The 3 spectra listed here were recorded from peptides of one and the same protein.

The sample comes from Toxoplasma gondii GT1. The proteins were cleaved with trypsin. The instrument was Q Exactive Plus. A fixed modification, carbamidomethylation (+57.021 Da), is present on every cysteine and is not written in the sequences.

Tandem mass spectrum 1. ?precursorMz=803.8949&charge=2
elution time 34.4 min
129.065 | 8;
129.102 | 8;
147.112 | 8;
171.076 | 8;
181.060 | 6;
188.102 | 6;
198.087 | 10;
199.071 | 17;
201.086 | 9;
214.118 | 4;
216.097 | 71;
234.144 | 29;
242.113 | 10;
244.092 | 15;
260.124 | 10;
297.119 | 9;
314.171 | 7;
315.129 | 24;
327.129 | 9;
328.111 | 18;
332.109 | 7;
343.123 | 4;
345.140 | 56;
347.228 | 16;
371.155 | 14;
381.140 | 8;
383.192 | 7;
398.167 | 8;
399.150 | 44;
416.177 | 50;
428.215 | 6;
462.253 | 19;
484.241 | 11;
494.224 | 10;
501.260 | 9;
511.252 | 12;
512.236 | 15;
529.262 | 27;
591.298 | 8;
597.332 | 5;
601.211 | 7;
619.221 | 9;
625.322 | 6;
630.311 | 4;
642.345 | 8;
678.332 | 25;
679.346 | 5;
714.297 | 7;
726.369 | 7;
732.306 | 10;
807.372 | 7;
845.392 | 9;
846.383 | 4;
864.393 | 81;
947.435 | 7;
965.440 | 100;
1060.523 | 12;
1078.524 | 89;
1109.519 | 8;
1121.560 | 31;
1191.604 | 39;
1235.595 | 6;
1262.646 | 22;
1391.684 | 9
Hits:
* TNEALLTGESEDISK	98%
Fragment annotation:
- 965.440: y9
- 1078.524: y10
- 864.393: y8
- 216.097: b2
- 345.140: b3
- 416.177: b4
- 399.150: b4-NH3
- 1191.604: y11
- 234.144: y2
- 529.262: b5
- 678.332: y6
- 315.129: internal-NEA
- 1262.646: y12
- 462.253: y4
- 328.111: b3-NH3
- 199.071: b2-NH3
- 347.228: y3
- 244.092: internal-NE
- 512.236: b5-NH3
- 511.252: b5-H2O
- 1060.523: y10-H2O
- 198.087: b2-H2O
- 1391.684: y13
- 297.119: internal-NEA-H2O
- 327.129: b3-H2O
- 201.086: internal-EA
- 147.112: y1
- 642.345: b6
- 398.167: b4-H2O
- 591.298: y5
- 129.102: y1-H2O
- 332.109: internal-SED
- 807.372: y7
- 314.171: internal-EAL
- 947.435: y9-H2O
- 726.369: b7-NH3
- 428.215: internal-NEAL
- 188.102: a2
- 625.322: b6-NH3
- 846.383: y8-H2O

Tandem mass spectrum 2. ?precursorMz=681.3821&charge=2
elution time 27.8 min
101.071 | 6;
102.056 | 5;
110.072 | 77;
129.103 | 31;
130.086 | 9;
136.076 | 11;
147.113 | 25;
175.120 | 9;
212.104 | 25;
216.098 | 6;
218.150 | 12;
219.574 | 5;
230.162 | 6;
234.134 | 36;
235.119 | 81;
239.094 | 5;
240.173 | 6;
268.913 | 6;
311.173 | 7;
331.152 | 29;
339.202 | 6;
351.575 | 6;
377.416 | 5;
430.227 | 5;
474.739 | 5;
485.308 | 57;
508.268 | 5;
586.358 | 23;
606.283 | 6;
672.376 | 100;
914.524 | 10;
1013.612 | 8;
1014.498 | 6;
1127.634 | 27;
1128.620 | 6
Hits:
* HPNVTVQTPGLAK	99%
Fragment annotation:
- 672.376: prec-H2O++
- 235.119: b2
- 110.072: imm H
- 485.308: y5
- 129.103: y1-H2O
- 331.152: b3-H2O
- 1127.634: y11
- 147.113: y1
- 212.104: internal-PN
- 586.358: y6
- 218.150: y2
- 914.524: y9
- 130.086: y1-NH3
- 1013.612: y10
- 311.173: internal-PNV
- 1014.498: b10-NH3
- 339.202: internal-PGLA
- 101.071: imm Q
- 430.227: b4-H2O

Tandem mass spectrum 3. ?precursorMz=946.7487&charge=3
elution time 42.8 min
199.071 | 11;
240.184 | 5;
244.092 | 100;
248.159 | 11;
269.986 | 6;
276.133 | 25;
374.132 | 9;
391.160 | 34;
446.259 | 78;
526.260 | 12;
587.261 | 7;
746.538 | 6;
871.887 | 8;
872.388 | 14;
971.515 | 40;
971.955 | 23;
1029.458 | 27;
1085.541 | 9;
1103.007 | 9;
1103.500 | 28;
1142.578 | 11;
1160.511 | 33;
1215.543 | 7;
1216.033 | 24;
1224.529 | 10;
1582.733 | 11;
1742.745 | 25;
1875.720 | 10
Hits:
* DGAFQDFDTVCYNYGNPANKDPTTK	99%
Fragment annotation:
- 244.092: b3
- 446.259: y4
- 971.515: y9
- 391.160: b4
- 1160.511: y20++
- 1029.458: y18++
- 276.133: internal-FQ
- 1216.033: y21-NH3++
- 971.955: y17++
- 872.388: y15++ isotope
- 526.260: internal-PANKD
- 1582.733: y14
- 248.159: y2
- 1142.578: y11
- 1224.529: y21++
- 1103.007: y19++
- 1085.541: y10
- 871.887: y15++
- 1215.543: y21-H2O++

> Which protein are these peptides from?
P-type sodium-transporting ATPase4 (TGGT1_278660, S7UZZ0).

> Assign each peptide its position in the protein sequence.
TNEALLTGESEDISK (338-352), DGAFQDFDTVCYNYGNPANKDPTTK (580-604), HPNVTVQTPGLAK (1157-1169).

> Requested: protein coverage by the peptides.
Coverage = 53/1338 residues = 4%.